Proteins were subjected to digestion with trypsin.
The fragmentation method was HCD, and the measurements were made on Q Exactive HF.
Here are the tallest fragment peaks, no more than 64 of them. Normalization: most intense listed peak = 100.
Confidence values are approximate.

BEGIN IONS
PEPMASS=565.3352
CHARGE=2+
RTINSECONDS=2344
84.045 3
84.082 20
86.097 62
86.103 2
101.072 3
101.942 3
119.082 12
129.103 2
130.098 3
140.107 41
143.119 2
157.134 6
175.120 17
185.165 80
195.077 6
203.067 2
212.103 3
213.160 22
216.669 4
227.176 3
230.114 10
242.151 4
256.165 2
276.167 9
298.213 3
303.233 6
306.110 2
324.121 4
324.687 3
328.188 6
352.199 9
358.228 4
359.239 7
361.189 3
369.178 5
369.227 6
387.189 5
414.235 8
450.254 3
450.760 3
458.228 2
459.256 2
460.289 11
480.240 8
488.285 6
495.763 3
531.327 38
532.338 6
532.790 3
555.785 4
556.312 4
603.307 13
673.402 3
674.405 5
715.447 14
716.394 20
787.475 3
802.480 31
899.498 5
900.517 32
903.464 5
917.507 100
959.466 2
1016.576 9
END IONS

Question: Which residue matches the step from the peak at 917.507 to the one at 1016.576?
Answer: The step is 99.069; valine (V) has residue mass 99.068 and matches it.

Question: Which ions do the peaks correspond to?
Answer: 175.12 -> y(1), 276.17 -> y(2), 460.29 -> y(3), 531.33 -> y(4), 715.45 -> y(5), 358.23 -> y(5)++, 802.48 -> y(6), 917.51 -> y(7), 459.26 -> y(7)++, 1016.58 -> y(8), 213.16 -> b(2), 328.19 -> b(3), 899.50 -> y(7)-H2O, 450.25 -> y(7)-H2O++, 185.17 -> a(2), 203.07 -> internal DS, 256.17 -> internal K[Propionyl]A, 369.18 -> internal DSK[Propionyl]-H2O, 387.19 -> internal DSK[Propionyl], 458.23 -> internal DSK[Propionyl]A, 86.10 -> imm(L/I), 450.76 -> y(7)-H2O++ M+1

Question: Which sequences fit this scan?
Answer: LVDSK[Propionyl]AK[Propionyl]TR
ID confidence: fairly high, 90%
Also possible: none in contention

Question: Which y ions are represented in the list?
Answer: y1, y2, y3, y4, y5, y6, y7 and y8.

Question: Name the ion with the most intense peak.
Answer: The peak at m/z 917.507 comes from y(7), that is, the last 7 residues (DSKAKTR), charge 1+.